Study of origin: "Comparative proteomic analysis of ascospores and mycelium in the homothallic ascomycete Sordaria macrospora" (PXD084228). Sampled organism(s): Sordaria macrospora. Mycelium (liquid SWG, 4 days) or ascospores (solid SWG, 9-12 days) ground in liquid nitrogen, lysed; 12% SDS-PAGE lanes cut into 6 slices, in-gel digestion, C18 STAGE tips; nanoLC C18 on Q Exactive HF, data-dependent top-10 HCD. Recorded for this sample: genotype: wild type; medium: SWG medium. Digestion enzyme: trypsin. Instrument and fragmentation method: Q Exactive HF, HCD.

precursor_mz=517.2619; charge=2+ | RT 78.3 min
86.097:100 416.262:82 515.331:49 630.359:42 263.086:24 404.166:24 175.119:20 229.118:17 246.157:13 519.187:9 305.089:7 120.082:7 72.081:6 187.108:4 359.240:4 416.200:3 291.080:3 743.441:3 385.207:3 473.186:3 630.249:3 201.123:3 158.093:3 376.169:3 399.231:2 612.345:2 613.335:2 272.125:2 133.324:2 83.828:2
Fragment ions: imm. L/I at 86.10; y4 at 416.26; y5 at 515.33; y6 at 630.36; a2 at 263.09; b3 at 404.17; y1 at 175.12; internal LD at 229.12; y2 at 246.16; b4 at 519.19; imm. F at 120.08; imm. V at 72.08; y3 at 359.24; b2 at 291.08; y7 at 743.44; internal LDVG at 385.21; internal LD-28 at 201.12; y1-17 at 158.09; a3 at 376.17; y4-17 at 399.23; y6-18 at 612.35; y6-17 at 613.34; internal DVG at 272.13
Suggested sequence: C[+39.9949]FLDVGLAR
Confidence: leaning
Precursor neutral mass: 1032.509 Da